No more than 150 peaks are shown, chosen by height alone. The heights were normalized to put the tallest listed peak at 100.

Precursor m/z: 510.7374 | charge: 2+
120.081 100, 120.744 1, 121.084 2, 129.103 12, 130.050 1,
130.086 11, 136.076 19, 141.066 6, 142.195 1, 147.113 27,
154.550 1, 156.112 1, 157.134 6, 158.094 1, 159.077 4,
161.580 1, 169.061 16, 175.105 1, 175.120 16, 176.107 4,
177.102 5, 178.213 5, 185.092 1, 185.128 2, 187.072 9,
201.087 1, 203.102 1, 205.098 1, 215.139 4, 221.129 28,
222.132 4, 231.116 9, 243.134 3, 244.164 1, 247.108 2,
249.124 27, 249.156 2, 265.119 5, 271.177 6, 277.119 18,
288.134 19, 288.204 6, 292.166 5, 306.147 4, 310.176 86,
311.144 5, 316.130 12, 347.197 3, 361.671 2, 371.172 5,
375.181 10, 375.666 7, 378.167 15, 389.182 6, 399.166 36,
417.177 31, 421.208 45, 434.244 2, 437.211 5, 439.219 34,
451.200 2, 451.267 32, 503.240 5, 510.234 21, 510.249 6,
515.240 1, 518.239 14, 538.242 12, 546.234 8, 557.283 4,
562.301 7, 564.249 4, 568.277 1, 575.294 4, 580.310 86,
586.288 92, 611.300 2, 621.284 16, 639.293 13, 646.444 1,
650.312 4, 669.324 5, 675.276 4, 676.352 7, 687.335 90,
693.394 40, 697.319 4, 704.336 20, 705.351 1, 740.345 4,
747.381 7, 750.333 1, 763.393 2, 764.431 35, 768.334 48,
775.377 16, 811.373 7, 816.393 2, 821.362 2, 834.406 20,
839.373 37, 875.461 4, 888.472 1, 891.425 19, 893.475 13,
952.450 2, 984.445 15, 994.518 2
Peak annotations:
ion	m/z
y1	147.113
y2	310.176
y3	439.219
y4	586.288
y5	687.335
y6	834.406
y7	891.425
b2	187.072
y1-H2O	129.103
y1-NH3	130.086
y2-H2O	292.166
y3-H2O	421.208
y4-H2O	568.277
y5-H2O	669.324
y6-H2O	816.393
y7-H2O 2+	437.211
b2-H2O	169.061
b3-H2O	316.130
b4-H2O	417.177
b5-H2O	564.249
a2	159.077
a3	306.147
int(GF-CO)	177.102
int(GF)	205.098
int(FT-CO)	221.129
int(FT)	249.124
int(FE)	277.119
int(TFE)	378.167
imm(F)	120.081
imm(Y)	136.076
imm(F) iso1	121.084
int(FT-CO) iso1	222.132
Top hit: EGFTFEYK (almost certain)
Modifications: none | Molecular formula: C49H65N9O15 | Error: +0.2 ppm | Explained intensity: 52% | Bond coverage: 7 of 7 | Precursor neutral mass: 1019.460 Da | Order taken from the database: none

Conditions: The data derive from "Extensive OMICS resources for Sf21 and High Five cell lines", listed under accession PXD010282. The study's record names Spodoptera frugiperda and Trichoplusia ni. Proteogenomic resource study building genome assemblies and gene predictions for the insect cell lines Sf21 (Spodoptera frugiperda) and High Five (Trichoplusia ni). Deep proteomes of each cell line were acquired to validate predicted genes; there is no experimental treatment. Experimental condition: strain: High Five; material: cells; extract: tryptic peptides, high pH reversed-phase prefractionated; method: MaxQuant Andromeda peak list, HCD FTMS. The proteins underwent trypsin digestion. The peak lists were processed by MaxQuant, which moves fragments of known charge to their 1+ m/z.